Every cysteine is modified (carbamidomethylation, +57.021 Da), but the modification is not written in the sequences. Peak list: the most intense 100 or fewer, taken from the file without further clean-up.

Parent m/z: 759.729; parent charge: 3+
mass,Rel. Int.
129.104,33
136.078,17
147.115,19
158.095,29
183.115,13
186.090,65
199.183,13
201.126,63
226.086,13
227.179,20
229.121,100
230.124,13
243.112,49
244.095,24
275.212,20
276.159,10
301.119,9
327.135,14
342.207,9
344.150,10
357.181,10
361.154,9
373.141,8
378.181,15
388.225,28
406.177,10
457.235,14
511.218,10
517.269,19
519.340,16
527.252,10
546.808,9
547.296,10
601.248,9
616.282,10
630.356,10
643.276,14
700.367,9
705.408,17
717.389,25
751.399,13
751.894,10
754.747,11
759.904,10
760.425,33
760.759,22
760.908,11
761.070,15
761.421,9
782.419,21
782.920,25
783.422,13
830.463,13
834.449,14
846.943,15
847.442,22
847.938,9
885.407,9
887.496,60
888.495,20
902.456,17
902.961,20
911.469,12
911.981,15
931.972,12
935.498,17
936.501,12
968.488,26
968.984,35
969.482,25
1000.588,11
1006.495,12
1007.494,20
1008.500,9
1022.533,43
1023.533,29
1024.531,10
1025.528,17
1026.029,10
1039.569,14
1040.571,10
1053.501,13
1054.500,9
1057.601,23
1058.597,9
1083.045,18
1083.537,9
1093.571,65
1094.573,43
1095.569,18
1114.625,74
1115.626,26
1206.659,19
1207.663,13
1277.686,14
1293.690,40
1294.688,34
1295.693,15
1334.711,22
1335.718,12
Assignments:
147.115  y1
275.212  y2
519.340  y4
705.408  y6
834.449  y7
935.498  y8
1022.533  y9
1093.571  y10
1206.659  y11
1293.690  y12
782.419  y15++
846.943  y16++
968.488  y18++
229.121  b2
342.207  b3
457.235  b4
885.407  b8
129.104  y1-H2O
902.456  y17-NH3++
1053.501  b10-H2O
201.126  a2
301.119  int EGN
344.150  int DID
357.181  int IDQ
373.141  int DQE
230.124  b2 isotope
782.920  y15++ isotope
783.422  y15++ 2nd isotope
847.442  y16++ isotope
847.938  y16++ 2nd isotope
902.961  y17-NH3++ isotope
936.501  y8 isotope
968.984  y18++ isotope
969.482  y18++ 2nd isotope
1023.533  y9 isotope
1024.531  y9 2nd isotope
1054.500  b10-H2O isotope
1094.573  y10 isotope
1095.569  y10 2nd isotope
1207.663  y11 isotope
1294.688  y12 isotope
1295.693  y12 2nd isotope
Candidate sequences: {"IDIDQEGNVSIASTEADMIKK": "good, 90%"}
Modified residues: none
Formula: C95H161N25O37S
Monoisotopic mass: 2276.1206 Da
Share of listed intensity explained: 48%
Backbone bonds with an ion: 16 of 20
Protein: Polyribonucleotide nucleotidyltransferase (pnp, A0AAW9JXG9)
Protein positions: 591-611
Species: Carnobacterium maltaromaticum
Precursor neutral mass: 2276.165 Da
Order not shown by the fragments: I1-D2, G7-N8, A16-D17, M18-I19

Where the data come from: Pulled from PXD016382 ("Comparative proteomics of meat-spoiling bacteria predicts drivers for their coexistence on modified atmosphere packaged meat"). The peptides come from proteins digested with trypsin. Recorded with HCD fragmentation (instrument: Q Exactive HF-X).